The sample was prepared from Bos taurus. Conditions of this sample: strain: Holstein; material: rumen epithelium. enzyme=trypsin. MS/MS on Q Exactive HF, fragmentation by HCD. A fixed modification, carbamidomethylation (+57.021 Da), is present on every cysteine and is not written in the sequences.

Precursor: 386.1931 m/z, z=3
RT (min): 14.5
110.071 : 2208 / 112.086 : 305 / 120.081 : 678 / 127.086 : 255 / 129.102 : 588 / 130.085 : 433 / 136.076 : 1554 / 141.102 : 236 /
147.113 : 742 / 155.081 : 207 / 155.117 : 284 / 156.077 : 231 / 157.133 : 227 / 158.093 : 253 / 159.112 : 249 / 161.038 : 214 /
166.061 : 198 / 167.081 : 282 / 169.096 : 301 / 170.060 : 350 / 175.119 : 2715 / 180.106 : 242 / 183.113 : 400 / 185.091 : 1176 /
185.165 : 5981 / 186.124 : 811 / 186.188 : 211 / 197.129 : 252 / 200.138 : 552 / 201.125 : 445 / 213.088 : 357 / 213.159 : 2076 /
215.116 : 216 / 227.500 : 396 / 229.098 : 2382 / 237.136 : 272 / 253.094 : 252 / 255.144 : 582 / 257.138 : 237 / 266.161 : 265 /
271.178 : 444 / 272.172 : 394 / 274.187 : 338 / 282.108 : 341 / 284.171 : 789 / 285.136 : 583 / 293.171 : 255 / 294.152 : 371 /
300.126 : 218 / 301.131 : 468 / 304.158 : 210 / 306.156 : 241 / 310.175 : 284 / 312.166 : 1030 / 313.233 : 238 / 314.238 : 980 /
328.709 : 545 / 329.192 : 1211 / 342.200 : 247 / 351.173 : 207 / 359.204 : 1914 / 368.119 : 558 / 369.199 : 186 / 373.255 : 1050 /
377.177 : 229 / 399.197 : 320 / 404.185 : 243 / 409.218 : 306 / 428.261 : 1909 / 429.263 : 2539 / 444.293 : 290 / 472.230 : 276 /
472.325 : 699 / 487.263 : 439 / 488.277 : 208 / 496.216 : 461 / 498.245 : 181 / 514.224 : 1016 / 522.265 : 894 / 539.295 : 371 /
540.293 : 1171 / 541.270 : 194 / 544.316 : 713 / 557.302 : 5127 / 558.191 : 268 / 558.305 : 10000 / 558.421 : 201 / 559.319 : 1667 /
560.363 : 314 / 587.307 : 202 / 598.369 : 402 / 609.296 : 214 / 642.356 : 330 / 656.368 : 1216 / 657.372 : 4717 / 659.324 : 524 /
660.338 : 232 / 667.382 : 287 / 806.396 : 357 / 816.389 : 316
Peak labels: Imm-H = 110.07 | Imm-R-NH3 = 112.09 | Imm-F = 120.08 | Imm-Y = 136.08 | y1-NH3 = 158.09 | y1 = 175.12 | y3++ = 180.11 | a2 = 186.12 | b3 = 351.17 | y3 = 359.20 | y7++ = 472.23 | b4 = 498.25 | y4 = 522.27 | y5 = 659.32 | y6 = 806.40
First choice: NVHFHYPSR
Posterior probability: 0.98
Other contenders: n/a
Modifications: none
Share of listed intensity explained: 16%
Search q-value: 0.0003
Measured neutral mass: 1155.557 Da
Probable second peptide in the scan: IVEVGPR [z=2] - b2 = 213.16 | y2 = 272.17 | y3 = 329.19 | b3 = 342.20 | y4 = 428.26 | y5 = 557.30 | y6 = 656.37